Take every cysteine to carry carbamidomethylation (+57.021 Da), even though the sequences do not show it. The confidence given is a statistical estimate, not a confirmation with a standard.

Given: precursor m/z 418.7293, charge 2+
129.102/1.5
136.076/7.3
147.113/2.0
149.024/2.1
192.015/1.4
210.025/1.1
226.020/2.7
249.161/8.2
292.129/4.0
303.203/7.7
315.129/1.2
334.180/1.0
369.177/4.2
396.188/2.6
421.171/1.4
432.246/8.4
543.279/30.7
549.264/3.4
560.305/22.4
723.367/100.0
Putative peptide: IYQEGVK
ID confidence: near certain, 99%
Chemical formula: C38H61N9O12 | Precursor mass error: +0.1 ppm | Bond coverage: 5 of 6 | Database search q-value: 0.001 | Neutral mass: 835.444 Da
Labelled peaks:
129.102  y(1)-H2O
136.076  Y immonium
147.113  y(1)
249.161  a(2)
292.129  internal-YQ
303.203  y(3)
315.129  internal-QEG
421.171  internal-YQE
432.246  y(4)
543.279  y(5)-NH3
560.305  y(5)
723.367  y(6)

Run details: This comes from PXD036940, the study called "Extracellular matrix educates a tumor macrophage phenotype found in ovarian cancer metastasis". This sample is of Homo sapiens origin. Experimental condition: clinical group: ovarian cancer metastasis; extract: ECM enrichment, urea solubilization, trypsin digest. Digestion enzyme: trypsin. Instrument | Q Exactive.